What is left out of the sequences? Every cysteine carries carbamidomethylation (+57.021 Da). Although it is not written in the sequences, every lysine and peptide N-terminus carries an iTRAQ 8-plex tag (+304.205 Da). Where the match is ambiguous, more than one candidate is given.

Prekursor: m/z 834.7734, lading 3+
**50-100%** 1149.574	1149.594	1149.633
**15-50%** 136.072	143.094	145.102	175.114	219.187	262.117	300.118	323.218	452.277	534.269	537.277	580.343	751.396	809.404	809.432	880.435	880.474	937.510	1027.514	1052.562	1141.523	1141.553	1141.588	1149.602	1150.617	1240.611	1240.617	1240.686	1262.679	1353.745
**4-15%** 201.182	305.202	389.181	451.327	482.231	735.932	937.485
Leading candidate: FQGGDAFNVIPDSVTIGGTFR
P(correct): 0.99
Formula: C106[13C]7H172N29[15N]O34; Monoisotopic mass: 2501.2857 Da; Bond coverage: 11 of 20; Observed mass: 2501.298 Da
Peak assignments: internal-PDS (300.12) | b1 (452.28) | y5 (537.28) | b2 (580.34) | y7 (751.40) | b5 (809.40) | b6 (880.44) | y9 (937.51) | b7 (1027.51) | b8 (1141.55) | y11 (1149.59) | b9 (1240.62) | y12 (1262.68)

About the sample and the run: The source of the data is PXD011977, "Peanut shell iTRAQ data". The biological source of the sample is Arachis hypogaea. Sample conditions: run type: fraction series; material: shell; extract: high-pH reversed-phase peptide fraction; itraq channels: mixed treatment conditions. Protease used: trypsin. Measured on TripleTOF 5600.